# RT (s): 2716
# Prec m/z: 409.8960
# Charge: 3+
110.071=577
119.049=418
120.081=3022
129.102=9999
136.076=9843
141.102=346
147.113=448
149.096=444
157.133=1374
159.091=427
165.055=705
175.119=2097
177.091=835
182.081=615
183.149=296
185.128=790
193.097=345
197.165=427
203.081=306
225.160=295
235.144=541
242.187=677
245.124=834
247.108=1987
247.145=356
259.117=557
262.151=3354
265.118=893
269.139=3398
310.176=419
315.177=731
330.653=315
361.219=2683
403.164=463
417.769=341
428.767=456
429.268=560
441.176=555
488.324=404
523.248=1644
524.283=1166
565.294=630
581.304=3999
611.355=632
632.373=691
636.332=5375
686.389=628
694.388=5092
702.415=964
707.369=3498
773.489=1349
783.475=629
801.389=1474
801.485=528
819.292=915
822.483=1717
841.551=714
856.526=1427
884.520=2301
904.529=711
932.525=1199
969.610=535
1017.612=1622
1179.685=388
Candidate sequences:
1. EYLKLGYVSR - 99%
Mods: none
Elemental formula: C57H90N14O16
Matched intensity: 35%
Bonds covered: 7 of 9
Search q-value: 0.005
From protein: Eukaryotic translation initiation factor 3 subunit D (EIF3D, O15371)
Neutral mass: 1226.666 Da
Stretches of unproven order: E1-L3
Explained peaks: y1 175.119 | y2 262.151 | y3 361.219 | y4 524.283 | y5 581.304 | y6 694.388 | y7 822.483 | y2-NH3 245.124 | b6-H2O 686.389 | a2 265.118 | imm Y 136.076

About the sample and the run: This sample is of Homo sapiens origin. Protease: none. Recorded on orbitrap.